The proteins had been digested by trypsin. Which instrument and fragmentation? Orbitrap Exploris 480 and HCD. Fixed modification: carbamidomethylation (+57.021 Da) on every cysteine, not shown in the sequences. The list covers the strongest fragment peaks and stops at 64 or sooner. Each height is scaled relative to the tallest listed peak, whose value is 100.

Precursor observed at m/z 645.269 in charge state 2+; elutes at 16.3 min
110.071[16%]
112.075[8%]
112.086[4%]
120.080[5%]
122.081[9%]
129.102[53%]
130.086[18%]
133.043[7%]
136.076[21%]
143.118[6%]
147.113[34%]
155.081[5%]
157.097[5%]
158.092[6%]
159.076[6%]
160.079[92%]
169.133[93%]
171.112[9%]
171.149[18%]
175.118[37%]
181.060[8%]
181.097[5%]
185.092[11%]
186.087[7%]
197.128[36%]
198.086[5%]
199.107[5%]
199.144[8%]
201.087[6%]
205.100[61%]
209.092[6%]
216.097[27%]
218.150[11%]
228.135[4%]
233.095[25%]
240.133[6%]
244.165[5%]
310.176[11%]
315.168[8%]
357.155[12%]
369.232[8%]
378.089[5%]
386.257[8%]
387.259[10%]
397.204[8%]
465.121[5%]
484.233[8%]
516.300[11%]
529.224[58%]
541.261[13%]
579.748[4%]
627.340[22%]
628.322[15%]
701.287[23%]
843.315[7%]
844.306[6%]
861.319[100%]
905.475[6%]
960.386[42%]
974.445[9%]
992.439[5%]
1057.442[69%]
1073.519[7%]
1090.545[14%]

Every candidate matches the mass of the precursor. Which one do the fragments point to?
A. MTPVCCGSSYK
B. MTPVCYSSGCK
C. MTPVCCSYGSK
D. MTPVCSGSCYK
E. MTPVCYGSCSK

Chosen: A (MTPVCCGSSYK). Tally of matched b and y ions: 12 for A, 8 for B, 9 for C, 9 for D and 8 for E.

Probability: 99%
Ion assignments: y1-H2O at 129.102, y1-NH3 at 130.086, imm(C(cam)) at 133.043, imm(Y) at 136.076, y1 at 147.113, PV-CO internal at 169.133, TP-CO internal at 171.112, TP-H2O internal at 181.097, PV internal at 197.128, TP internal at 199.107, a2 at 205.100, b2 at 233.095, y2 at 310.176, PVC internal at 357.155, CCG internal at 378.089, y3 at 397.204, CCGS internal at 465.121, y4 at 484.233, y9²⁺ at 529.224, y5 at 541.261, y10²⁺ at 579.748, y6 at 701.287, y7-H2O at 843.315, y7 at 861.319, y8 at 960.386, y9 at 1057.442